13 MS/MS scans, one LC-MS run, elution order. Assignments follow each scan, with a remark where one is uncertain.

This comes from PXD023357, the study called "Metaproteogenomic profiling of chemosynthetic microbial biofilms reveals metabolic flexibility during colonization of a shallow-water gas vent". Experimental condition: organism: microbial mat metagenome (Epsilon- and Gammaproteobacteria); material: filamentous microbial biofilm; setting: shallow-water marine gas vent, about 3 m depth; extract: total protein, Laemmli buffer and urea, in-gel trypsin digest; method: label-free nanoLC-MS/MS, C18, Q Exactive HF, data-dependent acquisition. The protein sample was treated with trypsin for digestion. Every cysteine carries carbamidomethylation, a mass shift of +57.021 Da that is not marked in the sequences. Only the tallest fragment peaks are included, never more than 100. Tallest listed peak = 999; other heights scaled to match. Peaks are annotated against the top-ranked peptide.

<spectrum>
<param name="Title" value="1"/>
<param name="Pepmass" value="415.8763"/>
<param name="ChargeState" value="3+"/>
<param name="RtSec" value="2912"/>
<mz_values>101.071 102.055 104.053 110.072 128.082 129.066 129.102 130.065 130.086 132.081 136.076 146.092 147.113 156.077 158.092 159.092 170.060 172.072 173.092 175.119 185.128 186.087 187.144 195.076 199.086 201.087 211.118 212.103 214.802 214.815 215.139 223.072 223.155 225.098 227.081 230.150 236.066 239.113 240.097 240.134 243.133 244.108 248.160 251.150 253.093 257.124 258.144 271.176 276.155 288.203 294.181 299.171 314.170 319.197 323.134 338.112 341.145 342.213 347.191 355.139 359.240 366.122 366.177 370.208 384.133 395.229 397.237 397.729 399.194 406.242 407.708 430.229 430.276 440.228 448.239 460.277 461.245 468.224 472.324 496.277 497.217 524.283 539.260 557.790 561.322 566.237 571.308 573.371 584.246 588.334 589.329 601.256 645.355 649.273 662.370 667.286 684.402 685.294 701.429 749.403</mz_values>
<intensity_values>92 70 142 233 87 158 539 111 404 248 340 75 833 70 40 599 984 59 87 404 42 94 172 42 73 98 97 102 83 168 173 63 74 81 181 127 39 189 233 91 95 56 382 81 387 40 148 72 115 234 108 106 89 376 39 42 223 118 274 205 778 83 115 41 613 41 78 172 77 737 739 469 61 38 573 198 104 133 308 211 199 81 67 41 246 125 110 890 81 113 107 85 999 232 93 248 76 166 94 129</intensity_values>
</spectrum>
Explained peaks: no assignments
Rank 1: no peptide assigned

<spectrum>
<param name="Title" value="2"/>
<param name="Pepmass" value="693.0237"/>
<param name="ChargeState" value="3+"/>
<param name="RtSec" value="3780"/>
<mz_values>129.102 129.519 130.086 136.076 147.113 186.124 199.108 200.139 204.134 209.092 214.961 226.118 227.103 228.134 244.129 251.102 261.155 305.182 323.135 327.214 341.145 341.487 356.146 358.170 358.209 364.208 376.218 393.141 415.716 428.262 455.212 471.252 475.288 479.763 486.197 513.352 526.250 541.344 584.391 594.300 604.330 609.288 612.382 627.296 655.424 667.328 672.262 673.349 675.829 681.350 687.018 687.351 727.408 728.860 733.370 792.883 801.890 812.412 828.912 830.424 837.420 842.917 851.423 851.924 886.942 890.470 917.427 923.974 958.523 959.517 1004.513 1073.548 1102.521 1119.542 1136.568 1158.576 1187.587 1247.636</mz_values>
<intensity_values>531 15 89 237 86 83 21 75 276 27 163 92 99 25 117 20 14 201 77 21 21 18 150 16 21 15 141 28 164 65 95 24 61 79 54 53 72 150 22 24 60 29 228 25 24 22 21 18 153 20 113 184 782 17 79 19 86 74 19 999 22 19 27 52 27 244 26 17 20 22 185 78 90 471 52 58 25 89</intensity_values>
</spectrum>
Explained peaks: 129.102 y1-H2O | 130.086 y1-NH3 | 136.076 Imm-Y | 147.113 y1 | 186.124 y2-H2O | 199.108 int(PE-CO) | 204.134 y2 | 209.092 int(PE-H2O) | 226.118 int(AAT-H2O) | 227.103 int(PE) | 244.129 int(AAT) | 305.182 y3 | 327.214 b3 | 356.146 int(PED[Methyl]) | 358.209 y4-H2O | 364.208 b7 2+ | 376.218 y4 | 393.141 int(DYN) | 428.262 b4 | 513.352 a5 | 541.344 b5 | 584.391 a6 | 594.300 y11 2+ | 612.382 b6 | 675.829 y12 2+ | 687.018 precursor-H2O 3+ | 687.351 precursor-NH3 3+ | 727.408 b7 | 842.917 b15-NH3 2+ | 851.423 b15 2+ | 851.924 b15 2+ isotope | 886.942 b16 2+ | 890.470 b8 | 1004.513 b9 | 1073.548 y10 | 1187.587 y11
Rank 1: RIGTLADYNE[Methyl]KPED[Methyl]AATGK
P(correct): 25%
Also possible: RIGTLADYNEKPE[Methyl]D[Methyl]AATGK (prob. 25%); RIGTLADYNEK[Methyl]PED[Methyl]AATGK (prob. 15%); RIGTLADYNE[Methyl]KPE[Methyl]DAATGK (prob. 10%)

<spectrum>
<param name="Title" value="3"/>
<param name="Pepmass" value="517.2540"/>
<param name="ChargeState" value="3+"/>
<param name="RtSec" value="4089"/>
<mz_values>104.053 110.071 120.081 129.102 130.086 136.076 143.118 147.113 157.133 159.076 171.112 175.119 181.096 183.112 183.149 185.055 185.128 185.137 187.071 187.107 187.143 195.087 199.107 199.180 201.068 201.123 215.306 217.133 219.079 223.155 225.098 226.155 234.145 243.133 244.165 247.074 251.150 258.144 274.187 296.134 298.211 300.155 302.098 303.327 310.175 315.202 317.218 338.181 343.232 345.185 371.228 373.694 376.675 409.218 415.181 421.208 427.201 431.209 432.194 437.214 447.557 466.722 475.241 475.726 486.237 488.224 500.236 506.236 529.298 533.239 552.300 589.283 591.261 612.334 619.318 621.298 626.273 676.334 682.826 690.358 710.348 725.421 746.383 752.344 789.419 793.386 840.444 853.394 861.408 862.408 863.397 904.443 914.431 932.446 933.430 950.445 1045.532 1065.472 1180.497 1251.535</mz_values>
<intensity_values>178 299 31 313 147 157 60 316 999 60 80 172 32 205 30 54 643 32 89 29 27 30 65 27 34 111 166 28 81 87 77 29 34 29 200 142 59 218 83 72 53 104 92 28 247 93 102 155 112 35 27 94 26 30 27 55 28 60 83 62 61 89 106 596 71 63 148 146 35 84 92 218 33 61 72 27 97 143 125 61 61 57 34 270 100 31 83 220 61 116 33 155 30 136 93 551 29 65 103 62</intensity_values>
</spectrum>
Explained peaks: 110.071 Imm-H | 136.076 Imm-Y | 157.133 a2 | 159.076 int(AD-CO) | 171.112 int(PT-CO) | 175.119 y1 | 181.096 int(PT-H2O) | 185.128 b2 | 187.071 int(AD) | 199.107 int(PT) | 298.211 b3 | 300.155 int(LAD) | 302.098 int(ADD) | 338.181 y2 | 376.675 y5 2+ | 415.181 int(LADD) | 427.201 y6 2+ | 466.722 y7-H2O 2+ | 475.241 y3 | 475.726 y7 2+ | 533.239 y8 2+ | 589.283 y4 | 626.273 y10 2+ | 752.344 y5 | 853.394 y6 | 950.445 y7 | 1065.472 y8 | 1180.497 y9 | 1251.535 y10
Rank 1: LALADDPTYNHYR isolated at M+1
P(correct): 99%

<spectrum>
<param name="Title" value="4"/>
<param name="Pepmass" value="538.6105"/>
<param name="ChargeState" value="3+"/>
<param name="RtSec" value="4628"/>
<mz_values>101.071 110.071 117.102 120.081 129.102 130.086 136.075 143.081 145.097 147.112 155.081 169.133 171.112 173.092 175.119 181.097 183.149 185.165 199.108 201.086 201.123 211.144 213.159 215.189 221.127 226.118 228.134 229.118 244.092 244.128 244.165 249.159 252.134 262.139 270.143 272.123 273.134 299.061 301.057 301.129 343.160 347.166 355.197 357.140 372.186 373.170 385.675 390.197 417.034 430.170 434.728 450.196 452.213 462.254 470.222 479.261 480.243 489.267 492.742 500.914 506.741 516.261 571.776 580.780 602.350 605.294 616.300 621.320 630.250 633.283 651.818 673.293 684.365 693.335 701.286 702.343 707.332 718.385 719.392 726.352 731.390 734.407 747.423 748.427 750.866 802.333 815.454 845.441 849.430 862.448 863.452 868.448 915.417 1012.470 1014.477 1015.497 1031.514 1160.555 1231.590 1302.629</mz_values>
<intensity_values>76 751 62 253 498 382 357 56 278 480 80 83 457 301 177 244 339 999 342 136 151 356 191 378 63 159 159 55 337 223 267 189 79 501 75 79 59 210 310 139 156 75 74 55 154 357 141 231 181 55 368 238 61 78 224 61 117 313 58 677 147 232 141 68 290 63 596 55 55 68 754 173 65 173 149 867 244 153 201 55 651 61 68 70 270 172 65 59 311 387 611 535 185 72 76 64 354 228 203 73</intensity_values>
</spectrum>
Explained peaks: no assignments
Rank 1: no peptide assigned

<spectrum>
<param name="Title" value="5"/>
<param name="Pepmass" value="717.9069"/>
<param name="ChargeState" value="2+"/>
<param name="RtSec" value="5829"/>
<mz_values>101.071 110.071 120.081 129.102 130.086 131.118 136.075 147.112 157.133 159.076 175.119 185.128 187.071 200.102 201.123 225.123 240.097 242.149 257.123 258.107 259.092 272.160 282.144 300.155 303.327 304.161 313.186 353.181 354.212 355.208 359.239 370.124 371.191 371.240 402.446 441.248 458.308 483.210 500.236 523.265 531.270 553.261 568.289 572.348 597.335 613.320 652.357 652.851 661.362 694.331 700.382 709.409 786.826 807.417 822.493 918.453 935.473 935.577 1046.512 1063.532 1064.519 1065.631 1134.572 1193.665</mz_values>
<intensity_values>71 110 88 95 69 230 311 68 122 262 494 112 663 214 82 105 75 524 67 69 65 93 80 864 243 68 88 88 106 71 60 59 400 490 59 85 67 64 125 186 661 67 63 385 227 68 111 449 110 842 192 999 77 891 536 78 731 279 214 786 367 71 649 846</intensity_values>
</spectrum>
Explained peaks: 101.071 Imm-Q | 110.071 Imm-H | 175.119 y1 | 225.123 b2-NH3 | 242.149 b2 | 353.181 b3-H2O | 355.208 y6 2+ | 359.239 y3 | 371.191 b3 | 458.308 y4 | 483.210 b4-NH3 | 500.236 b4 | 572.348 y5 | 597.335 y10 2+ | 613.320 b5 | 652.357 y11-H2O 2+ | 652.851 y11-NH3 2+ | 661.362 y11 2+ | 709.409 y6 | 822.493 y7 | 935.577 y8 | 1193.665 y10
Rank 1: LQQ[Deamidated]ELLHNVALR
P(correct): 99%

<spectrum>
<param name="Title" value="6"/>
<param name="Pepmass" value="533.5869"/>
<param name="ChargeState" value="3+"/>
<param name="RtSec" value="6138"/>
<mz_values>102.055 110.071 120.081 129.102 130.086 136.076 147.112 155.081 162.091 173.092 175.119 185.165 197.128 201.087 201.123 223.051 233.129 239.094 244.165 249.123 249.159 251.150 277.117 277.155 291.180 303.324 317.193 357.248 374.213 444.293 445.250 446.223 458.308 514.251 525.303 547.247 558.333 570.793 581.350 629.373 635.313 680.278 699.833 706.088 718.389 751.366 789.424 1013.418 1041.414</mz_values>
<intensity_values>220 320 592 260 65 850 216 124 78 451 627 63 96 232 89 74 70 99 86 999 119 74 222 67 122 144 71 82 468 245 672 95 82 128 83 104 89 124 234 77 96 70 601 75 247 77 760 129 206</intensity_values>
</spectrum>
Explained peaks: no assignments
Rank 1: no peptide assigned

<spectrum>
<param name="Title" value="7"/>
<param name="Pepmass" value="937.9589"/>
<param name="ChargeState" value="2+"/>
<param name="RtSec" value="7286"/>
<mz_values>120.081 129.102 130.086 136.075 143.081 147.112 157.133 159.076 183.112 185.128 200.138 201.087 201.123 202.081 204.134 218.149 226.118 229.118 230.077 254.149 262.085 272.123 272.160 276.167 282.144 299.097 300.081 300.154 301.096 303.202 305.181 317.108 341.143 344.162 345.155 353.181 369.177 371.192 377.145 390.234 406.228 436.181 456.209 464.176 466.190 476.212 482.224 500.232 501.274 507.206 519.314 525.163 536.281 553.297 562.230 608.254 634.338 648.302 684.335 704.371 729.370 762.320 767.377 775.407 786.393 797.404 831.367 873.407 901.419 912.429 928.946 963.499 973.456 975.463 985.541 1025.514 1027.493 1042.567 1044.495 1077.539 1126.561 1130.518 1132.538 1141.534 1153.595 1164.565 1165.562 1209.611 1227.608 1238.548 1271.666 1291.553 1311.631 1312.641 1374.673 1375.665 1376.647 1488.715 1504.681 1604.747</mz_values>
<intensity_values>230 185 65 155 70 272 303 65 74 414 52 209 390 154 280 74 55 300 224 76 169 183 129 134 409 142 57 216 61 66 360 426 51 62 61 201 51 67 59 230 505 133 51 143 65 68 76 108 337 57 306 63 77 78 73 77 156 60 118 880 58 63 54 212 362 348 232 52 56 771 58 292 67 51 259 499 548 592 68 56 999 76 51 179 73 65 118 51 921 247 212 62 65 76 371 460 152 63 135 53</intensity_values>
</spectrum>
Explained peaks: 120.081 Imm-F | 129.102 y1-H2O | 130.086 y1-NH3 | 136.075 Imm-Y | 147.112 y1 | 201.123 a2 | 204.134 y2 | 229.118 b2 | 272.123 int(AAE) | 272.160 a3 | 282.144 b3-H2O | 300.154 b3 | 303.202 y3 | 353.181 b4-H2O | 371.192 b4 | 390.234 y4 | 482.224 b5-H2O | 500.232 b5 | 553.297 y5 | 684.335 y6 | 1025.514 y9
Rank 1: EVAAEFSNPIMMYSVGK isolated at M+2
P(correct): 85%

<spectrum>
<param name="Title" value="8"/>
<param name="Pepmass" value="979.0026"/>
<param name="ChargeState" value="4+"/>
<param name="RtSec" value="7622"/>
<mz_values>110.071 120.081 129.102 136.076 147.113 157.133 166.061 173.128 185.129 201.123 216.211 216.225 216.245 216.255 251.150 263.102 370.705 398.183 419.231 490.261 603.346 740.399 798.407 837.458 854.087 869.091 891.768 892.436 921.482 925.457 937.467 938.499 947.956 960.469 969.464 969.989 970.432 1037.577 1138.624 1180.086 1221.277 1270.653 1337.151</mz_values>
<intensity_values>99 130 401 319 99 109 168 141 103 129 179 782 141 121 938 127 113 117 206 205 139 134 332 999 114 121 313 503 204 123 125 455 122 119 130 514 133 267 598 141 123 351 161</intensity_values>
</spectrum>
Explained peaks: 110.071 Imm-H | 120.081 Imm-F | 129.102 y1-H2O | 147.113 y1 | 173.128 int(VT-CO) | 201.123 int(VT) | 251.150 b2 | 370.705 y7 2+ | 398.183 b3 | 419.231 y8 2+ | 490.261 y5 | 603.346 y6 | 740.399 y7 | 837.458 y8 | 891.768 b24 3+ | 921.482 y9-NH3 | 938.499 y9 | 1037.577 y10 | 1138.624 y11 | 1337.151 b24 2+
Rank 1: IHM[Oxidation]AGIDVFNKEPATDHPLLDLDNVTVTPHLGANTK isolated at M+3
P(correct): 85%

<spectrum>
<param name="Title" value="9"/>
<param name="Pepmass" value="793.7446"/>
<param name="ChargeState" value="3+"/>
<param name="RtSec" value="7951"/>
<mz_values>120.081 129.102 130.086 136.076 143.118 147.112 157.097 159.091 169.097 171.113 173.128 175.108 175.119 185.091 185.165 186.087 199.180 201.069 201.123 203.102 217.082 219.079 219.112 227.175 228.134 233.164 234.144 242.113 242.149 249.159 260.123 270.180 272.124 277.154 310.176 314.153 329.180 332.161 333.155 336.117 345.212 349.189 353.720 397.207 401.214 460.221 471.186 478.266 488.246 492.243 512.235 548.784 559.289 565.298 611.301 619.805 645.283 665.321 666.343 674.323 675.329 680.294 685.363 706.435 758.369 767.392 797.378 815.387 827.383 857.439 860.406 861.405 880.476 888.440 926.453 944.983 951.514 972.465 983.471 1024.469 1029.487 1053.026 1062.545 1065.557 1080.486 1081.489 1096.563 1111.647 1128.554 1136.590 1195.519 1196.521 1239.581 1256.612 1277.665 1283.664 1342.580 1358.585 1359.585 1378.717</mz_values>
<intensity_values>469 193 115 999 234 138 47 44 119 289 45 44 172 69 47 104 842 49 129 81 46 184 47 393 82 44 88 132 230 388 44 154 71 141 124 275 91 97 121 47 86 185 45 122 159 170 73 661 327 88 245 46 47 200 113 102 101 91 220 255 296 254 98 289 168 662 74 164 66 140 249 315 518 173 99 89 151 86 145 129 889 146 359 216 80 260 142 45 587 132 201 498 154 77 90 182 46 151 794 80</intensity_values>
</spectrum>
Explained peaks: 120.081 Imm-F | 129.102 y1-H2O | 130.086 y1-NH3 | 136.076 Imm-Y | 143.118 a2 | 147.112 y1 | 171.113 b2 | 242.113 int(ATS-H2O) | 260.123 int(ATS) | 270.180 b3 | 272.124 int(VN[Deamidated]G) | 310.176 y2 | 332.161 int(PAY) | 333.155 int(FAN) | 478.266 y4 | 565.298 y5 | 666.343 y6 | 767.392 y7 | 797.378 b9-H2O | 815.387 b9 | 880.476 y8 | 951.514 y9 | 983.471 b11 | 1065.557 y10 | 1096.563 b12 | 1136.590 y11 | 1283.664 y12
Rank 1: GIVN[Deamidated]GATSNPAIFANAITTSPAYK
P(correct): 75%
Also possible: GIVNGATSN[Deamidated]PAIFANAITTSPAYK (prob. 20%)

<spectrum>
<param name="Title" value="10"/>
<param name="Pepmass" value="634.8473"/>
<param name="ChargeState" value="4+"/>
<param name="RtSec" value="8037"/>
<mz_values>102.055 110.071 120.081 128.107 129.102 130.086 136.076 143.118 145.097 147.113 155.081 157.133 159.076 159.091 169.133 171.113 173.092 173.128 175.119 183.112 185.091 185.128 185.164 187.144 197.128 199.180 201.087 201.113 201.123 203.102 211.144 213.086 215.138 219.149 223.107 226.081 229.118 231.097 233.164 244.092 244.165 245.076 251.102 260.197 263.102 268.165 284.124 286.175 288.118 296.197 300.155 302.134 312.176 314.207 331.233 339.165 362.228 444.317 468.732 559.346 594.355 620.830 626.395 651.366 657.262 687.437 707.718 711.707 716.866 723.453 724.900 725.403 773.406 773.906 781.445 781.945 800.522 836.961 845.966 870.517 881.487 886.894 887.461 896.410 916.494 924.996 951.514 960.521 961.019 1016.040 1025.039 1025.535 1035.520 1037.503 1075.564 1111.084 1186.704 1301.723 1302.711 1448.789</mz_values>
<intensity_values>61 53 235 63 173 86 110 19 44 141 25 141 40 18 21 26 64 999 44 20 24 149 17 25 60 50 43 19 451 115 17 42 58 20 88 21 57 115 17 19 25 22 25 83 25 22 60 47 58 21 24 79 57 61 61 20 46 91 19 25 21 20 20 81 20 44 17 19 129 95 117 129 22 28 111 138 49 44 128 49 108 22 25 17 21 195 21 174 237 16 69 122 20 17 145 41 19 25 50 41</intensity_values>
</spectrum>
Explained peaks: 102.055 Imm-E | 120.081 Imm-F | 129.102 y1-H2O | 130.086 y1-NH3 | 145.097 int(AT-CO) | 147.113 y1 | 155.081 int(AT-H2O) | 157.133 int(LA-CO) | 159.076 int(AS) | 173.092 int(AT) | 173.128 a2 | 183.112 b2-H2O | 185.128 int(LA) | 201.087 int(EA) | 201.123 b2 | 203.102 int(TE-CO) | 213.086 int(TE-H2O) | 229.118 int(DL) | 231.097 int(TE) | 245.076 int(DE) | 260.197 y2 | 263.102 int(FD) | 268.165 int(LAT-H2O) | 284.124 int(ATE-H2O) | 286.175 int(LAT) | 288.118 int(EAS) | 296.197 b3-H2O | 300.155 int(DLA) | 302.134 int(ATE) | 314.207 b3 | 331.233 y3 | 444.317 y4 | 559.346 y5 | 651.366 y11 2+ | 687.437 y6 | 724.900 y12 2+ | 725.403 y12 2+ isotope | 773.406 b8 | 781.445 y13 2+ | 781.945 y13 2+ isotope | 800.522 y7 | 836.961 y14-H2O 2+ | 845.966 y14 2+ | 881.487 y15 2+ | 916.494 y16-NH3 2+ | 924.996 y16 2+ | 951.514 y17-H2O 2+ | 960.521 y17 2+ | 961.019 y17 2+ isotope | 1016.040 y18-H2O 2+ | 1025.039 y18 2+ | 1025.535 y18 2+ isotope | 1037.503 b19-NH3 2+ | 1075.564 y19 2+ | 1111.084 y20 2+ | 1186.704 y10 | 1301.723 y11 | 1448.789 y12
Rank 1: SILATEASAELFDEEKLKDLALK isolated at M+2
P(correct): 99%

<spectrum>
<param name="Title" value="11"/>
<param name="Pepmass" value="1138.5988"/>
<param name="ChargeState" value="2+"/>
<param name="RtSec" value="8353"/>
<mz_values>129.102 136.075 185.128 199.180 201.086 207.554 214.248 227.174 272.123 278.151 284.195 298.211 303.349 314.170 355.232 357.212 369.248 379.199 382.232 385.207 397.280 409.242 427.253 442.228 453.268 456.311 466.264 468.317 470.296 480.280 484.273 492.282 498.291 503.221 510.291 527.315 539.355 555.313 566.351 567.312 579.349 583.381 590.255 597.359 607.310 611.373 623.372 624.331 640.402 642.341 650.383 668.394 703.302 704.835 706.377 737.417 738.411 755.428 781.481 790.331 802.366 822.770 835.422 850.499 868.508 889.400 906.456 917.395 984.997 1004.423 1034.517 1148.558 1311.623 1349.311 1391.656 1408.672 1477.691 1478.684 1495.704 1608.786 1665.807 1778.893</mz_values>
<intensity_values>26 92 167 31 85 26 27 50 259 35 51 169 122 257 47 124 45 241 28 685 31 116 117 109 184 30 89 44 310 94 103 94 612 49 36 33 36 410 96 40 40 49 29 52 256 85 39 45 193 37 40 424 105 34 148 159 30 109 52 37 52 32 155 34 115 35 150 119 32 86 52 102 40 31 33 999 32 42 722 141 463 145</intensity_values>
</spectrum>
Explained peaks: 129.102 y1-H2O | 136.075 Imm-Y | 185.128 int(AL) | 199.180 int(LL-CO) | 201.086 int(AE) | 227.174 int(LL) | 278.151 y2 | 284.195 int(LLG) | 298.211 int(ALL) | 314.170 b3 | 355.232 int(ALLG) | 357.212 a4 | 379.199 y3 | 385.207 b4 | 397.280 int(LLGL) | 470.296 a5 | 480.280 b5-H2O | 492.282 y4 | 498.291 b5 | 503.221 int(PYNQ) | 583.381 a6 | 607.310 y5 | 611.373 b6 | 640.402 a7 | 650.383 b7-H2O | 668.394 b7 | 703.302 int(PYNQAE) | 704.835 y12 2+ | 706.377 y6 | 781.481 b8 | 835.422 y7 | 850.499 b9-H2O | 868.508 b9 | 906.456 y8 | 1034.517 y9 | 1148.558 y10 | 1311.623 y11 | 1391.656 y12-NH3 | 1408.672 y12 | 1477.691 y13-H2O | 1478.684 y13-NH3 | 1495.704 y13 | 1608.786 y14 | 1665.807 y15 | 1778.893 y16
Rank 1: VAE[Methyl]ALLGLSPYNQAEVDITMK
P(correct): 35%

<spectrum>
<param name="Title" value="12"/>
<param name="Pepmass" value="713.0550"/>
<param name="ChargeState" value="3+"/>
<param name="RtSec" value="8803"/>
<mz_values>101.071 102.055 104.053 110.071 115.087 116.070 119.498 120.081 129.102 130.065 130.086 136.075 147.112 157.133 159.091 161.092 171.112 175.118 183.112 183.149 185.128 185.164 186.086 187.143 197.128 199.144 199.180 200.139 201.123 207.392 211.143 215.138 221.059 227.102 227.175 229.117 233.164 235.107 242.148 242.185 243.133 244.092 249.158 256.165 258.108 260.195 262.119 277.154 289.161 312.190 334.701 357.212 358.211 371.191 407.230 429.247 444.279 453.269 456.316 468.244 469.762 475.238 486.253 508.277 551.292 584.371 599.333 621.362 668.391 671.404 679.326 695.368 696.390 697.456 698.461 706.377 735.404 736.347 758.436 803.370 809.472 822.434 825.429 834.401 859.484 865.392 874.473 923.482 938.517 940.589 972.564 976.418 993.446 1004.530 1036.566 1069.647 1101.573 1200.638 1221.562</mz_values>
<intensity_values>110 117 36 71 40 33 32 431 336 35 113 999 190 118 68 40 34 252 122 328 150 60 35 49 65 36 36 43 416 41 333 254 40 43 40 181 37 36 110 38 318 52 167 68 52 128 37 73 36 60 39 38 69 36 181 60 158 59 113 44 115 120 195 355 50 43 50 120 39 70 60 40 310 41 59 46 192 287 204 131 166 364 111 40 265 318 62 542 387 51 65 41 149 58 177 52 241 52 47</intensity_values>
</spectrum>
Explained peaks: 102.055 Imm-E | 104.053 Imm-M | 129.102 y1-H2O | 130.086 y1-NH3 | 136.075 Imm-Y | 147.112 y1 | 201.123 a2 | 229.117 b2 | 242.185 y2-H2O | 260.195 y2 | 357.212 b3 | 407.230 y3 | 453.269 int(EPII) | 468.244 b4-H2O | 469.762 b8 2+ | 486.253 b4 | 508.277 y9-H2O 2+ | 551.292 b9 2+ | 668.391 a6 | 696.390 b6 | 706.377 precursor-NH3 3+ | 809.472 b7 | 938.517 b8 | 1101.573 b9
Rank 1: LDKEPIIEYLNSNVVM[Oxidation]LK isolated at M+3
P(correct): 80%
Also possible: LDKEPIIEYLN[Deamidated]SNVVM[Oxidation]LK isolated at M+2 (prob. 10%); LDKEPIIEYLNSN[Deamidated]VVM[Oxidation]LK isolated at M+2 (prob. 10%)

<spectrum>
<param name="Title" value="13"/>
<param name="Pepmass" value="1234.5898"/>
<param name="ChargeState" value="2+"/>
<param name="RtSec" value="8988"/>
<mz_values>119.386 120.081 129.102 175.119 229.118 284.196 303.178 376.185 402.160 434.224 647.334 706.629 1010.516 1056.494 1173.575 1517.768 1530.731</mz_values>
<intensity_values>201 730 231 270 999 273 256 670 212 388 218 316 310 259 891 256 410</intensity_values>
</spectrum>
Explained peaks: 120.081 Imm-F | 129.102 y1-H2O | 229.118 b2 | 376.185 b3 | 434.224 y4 | 1010.516 y9 | 1173.575 y10 | 1530.731 y13
Rank 1: VEFFGDEIEDIYTFNTLTGEK isolated at M+1
P(correct): 90%